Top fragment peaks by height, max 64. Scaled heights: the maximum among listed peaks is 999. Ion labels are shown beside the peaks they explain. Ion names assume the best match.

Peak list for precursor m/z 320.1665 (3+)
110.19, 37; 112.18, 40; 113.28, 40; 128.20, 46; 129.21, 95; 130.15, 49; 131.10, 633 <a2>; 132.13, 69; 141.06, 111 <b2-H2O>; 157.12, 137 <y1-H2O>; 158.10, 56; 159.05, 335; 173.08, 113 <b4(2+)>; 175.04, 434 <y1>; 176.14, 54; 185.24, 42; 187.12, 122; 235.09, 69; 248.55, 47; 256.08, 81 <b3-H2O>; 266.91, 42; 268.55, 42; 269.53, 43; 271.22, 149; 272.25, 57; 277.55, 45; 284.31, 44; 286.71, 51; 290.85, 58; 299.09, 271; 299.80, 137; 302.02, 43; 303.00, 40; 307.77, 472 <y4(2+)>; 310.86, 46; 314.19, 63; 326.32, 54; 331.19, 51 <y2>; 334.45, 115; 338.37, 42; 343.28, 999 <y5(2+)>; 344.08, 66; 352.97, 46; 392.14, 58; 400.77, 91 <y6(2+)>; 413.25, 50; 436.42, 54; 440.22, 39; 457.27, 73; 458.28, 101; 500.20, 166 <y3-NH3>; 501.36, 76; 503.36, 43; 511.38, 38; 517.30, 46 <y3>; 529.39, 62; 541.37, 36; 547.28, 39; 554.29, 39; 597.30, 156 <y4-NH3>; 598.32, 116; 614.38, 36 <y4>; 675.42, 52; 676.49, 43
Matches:
1) SADAPWRR - confident
Modified residues: none; Precursor error: -0.4 ppm; Share of listed intensity explained: 50%; Cleavages seen: 6 of 7; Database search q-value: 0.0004; Precursor neutral mass: 957.478 Da

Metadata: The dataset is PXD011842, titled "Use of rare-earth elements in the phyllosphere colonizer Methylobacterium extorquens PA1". Sampled organism(s): Methylorubrum extorquens PA1. Experimental condition: strain: PA1; material: bacterial cells. Proteolysis was carried out with trypsin. Fragment spectra were generated by HCD and measured on Orbitrap Fusion. Expect fragment mass errors of up to 0.5 m/z.